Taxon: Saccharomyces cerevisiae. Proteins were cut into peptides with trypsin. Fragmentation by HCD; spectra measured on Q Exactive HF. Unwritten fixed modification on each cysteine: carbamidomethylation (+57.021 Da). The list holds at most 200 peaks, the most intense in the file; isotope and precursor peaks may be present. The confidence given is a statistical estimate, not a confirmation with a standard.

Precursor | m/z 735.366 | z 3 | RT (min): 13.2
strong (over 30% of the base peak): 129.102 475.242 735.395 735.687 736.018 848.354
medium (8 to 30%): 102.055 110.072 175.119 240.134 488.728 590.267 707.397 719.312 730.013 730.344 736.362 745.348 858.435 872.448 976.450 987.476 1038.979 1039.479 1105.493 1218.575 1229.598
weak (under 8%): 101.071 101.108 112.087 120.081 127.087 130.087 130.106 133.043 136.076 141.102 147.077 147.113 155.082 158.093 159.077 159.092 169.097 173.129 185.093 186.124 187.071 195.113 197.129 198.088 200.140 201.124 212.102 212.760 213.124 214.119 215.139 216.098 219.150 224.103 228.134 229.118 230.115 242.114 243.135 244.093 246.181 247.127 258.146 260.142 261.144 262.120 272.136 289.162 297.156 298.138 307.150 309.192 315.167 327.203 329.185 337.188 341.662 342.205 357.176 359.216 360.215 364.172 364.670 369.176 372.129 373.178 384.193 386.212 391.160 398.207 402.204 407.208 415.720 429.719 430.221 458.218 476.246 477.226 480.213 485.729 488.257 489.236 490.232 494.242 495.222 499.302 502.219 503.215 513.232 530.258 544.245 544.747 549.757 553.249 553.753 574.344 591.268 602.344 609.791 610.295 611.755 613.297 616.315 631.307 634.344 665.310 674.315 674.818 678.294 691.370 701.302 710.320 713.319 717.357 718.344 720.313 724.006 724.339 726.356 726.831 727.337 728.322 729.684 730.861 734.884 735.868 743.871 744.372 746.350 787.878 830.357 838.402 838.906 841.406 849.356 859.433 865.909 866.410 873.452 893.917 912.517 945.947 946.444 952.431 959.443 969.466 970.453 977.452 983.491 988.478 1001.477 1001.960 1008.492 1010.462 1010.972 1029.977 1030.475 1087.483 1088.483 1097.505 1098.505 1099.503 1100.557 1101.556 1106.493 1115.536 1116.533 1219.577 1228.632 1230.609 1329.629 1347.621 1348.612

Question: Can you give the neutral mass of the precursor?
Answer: Computed: 2203.076 Da. Method: (m/z − 1.00728) × 3.

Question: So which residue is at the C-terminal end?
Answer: Arginine, i.e. R.

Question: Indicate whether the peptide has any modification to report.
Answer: No, none.

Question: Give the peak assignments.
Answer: 101.071 is imm Q; 101.108 is a1; 102.055 is imm E; 112.087 is imm R-NH3; 158.093 is y1-NH3; 159.092 is imm W; 169.097 is b2-NH3; 175.119 is y1; 186.124 is b2; 272.136 is y2-NH3; 289.162 is y2; 297.156 is b3-H2O; 298.138 is b3-NH3; 307.150 is b6-H2O++; 315.167 is b3; 458.218 is y3-NH3; 475.242 is y3; 476.246 is y3 M+1; 480.213 is y7-NH3++; 488.728 is y7++; 513.232 is b5-NH3; 530.258 is b5; 544.245 is y8-H2O++; 544.747 is y8-H2O++ M+1; 553.249 is y8++; 553.753 is y8++ M+1; 590.267 is y4; 591.268 is y4 M+1; 609.791 is y9++; 610.295 is y9++ M+1; 613.297 is b6-H2O; 631.307 is b6; 665.310 is y10-H2O++; 674.315 is y10++; 674.818 is y10++ M+1; 701.302 is y5-H2O; 719.312 is y5; 720.313 is y5 M+1; 729.684 is prec-NH3+++; 730.013 is prec-NH3+++ M+1; 730.344 is prec-NH3+++ M+2; 730.861 is y11++; 848.354 is y6; 849.356 is y6 M+1; 976.450 is y7; 977.452 is y7 M+1; 1001.477 is y16-NH3++; 1029.977 is y17-NH3++; 1030.475 is y17-NH3++ M+1; 1087.483 is y8-H2O; 1088.483 is y8-H2O M+1; 1105.493 is y8; 1106.493 is y8 M+1; 1218.575 is y9; 1219.577 is y9 M+1; 1347.621 is y10

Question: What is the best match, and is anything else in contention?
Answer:
  KGESQTIIEIEKEEDWNR	very strong

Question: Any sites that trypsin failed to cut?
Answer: The chain stayed uncut after K1 and K12, which makes 2.